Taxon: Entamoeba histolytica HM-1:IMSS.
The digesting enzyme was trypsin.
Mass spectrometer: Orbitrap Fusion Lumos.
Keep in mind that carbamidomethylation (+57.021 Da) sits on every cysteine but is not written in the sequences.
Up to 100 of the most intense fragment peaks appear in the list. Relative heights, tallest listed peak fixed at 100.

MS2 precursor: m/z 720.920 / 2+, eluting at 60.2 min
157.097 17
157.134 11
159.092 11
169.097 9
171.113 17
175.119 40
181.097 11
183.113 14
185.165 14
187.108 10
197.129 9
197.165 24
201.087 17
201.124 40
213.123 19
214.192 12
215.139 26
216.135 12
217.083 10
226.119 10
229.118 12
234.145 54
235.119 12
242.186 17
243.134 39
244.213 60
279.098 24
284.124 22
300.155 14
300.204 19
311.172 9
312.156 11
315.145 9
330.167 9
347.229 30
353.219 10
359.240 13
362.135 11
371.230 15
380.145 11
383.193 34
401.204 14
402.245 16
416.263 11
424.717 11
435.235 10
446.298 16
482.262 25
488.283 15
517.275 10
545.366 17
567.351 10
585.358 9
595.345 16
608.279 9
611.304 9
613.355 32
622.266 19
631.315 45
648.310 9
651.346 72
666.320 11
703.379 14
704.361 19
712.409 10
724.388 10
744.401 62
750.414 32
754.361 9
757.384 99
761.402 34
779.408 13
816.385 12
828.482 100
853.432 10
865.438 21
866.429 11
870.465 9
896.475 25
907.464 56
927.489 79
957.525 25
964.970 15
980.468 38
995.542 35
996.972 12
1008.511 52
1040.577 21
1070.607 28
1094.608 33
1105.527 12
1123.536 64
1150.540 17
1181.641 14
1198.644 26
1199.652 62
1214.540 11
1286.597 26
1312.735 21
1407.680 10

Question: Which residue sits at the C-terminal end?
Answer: The residue is lysine (K).

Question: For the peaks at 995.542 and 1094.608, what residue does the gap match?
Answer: Observed 99.066, residue mass 99.068, matched to valine (V).

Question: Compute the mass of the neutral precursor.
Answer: Neutral mass: 1439.825 Da; formula: (m/z − 1.00728) × 2.

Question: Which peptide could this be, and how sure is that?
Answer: KIELEPADVVLSK
Chance of being right: 0.99

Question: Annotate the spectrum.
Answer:
- y2, 234.145
- y3, 347.229
- y4, 446.298
- y5, 545.366
- y8, 828.482
- y9, 957.525
- y10, 1070.607
- y11, 1199.652
- y12, 1312.735
- b2, 242.186
- b3, 371.230
- b5, 613.355
- b8, 896.475
- b9, 995.542
- b10, 1094.608
- y2-H2O, 216.135
- y11-H2O, 1181.641
- b3-H2O, 353.219
- b5-H2O, 595.345
- a2, 214.192
- a5, 585.358
- parent-NH3++, 712.409
- internal PAD, 284.124
- internal PADV, 383.193
- internal PADVV, 482.262
Looks chimeric with: LESAIGIPEDQIR/2 at m/z 720.89, with y1 175.119, b2 243.134, b3 330.167, b4 401.204, y3 416.263, y6 757.384, y7 870.465, y8 927.489, y9 1040.577, y11 1198.644